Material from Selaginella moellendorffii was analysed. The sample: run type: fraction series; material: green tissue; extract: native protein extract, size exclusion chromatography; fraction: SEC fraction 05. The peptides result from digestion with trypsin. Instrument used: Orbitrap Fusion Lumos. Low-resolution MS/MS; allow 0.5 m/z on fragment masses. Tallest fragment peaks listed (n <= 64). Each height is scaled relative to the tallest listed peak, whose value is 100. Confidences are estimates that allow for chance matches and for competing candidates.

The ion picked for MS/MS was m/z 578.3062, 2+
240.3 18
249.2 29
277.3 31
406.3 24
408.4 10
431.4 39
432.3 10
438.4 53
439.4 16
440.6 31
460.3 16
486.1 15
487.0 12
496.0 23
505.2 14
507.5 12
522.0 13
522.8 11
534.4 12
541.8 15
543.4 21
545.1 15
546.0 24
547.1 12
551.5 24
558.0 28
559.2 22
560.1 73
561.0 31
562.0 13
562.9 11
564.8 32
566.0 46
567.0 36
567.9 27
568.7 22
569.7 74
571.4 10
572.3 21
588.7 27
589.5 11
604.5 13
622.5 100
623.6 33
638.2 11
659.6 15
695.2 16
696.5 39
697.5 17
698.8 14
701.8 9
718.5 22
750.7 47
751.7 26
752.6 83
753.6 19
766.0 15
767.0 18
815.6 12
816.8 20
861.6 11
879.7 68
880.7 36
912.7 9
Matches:
* FEEKPSPPPK, 0.99
Mass error: +0.6 ppm | Bond coverage: 6 of 9 | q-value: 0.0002 | Taxon: Selaginella moellendorffii | Observed mass: 1154.598 Da
Fragment assignments:
240.3 18 none
249.2 29 a(2)
277.3 31 b(2)
406.3 24 b(3)
408.4 10 none
431.4 39 none
432.3 10 none
438.4 53 y(4)
439.4 16 y(4) isotope
440.6 31 y(8)^2
460.3 16 none
486.1 15 none
487.0 12 none
496.0 23 none
505.2 14 none
507.5 12 none
522.0 13 none
522.8 11 none
534.4 12 b(4)
541.8 15 none
543.4 21 none
545.1 15 none
546.0 24 none
547.1 12 none
551.5 24 none
558.0 28 none
559.2 22 none
560.1 73 none
561.0 31 none
562.0 13 none
562.9 11 none
564.8 32 none
566.0 46 none
567.0 36 none
567.9 27 none
568.7 22 none
569.7 74 precursor-H2O^2
571.4 10 none
572.3 21 none
588.7 27 none
589.5 11 none
604.5 13 y(6)-H2O
622.5 100 y(6)
623.6 33 y(6) isotope
638.2 11 none
659.6 15 none
695.2 16 none
696.5 39 none
697.5 17 none
698.8 14 none
701.8 9 none
718.5 22 b(6)
750.7 47 y(7)
751.7 26 y(7) isotope
752.6 83 none
753.6 19 none
766.0 15 none
767.0 18 none
815.6 12 b(7)
816.8 20 none
861.6 11 y(8)-H2O
879.7 68 y(8)
880.7 36 y(8) isotope
912.7 9 b(8)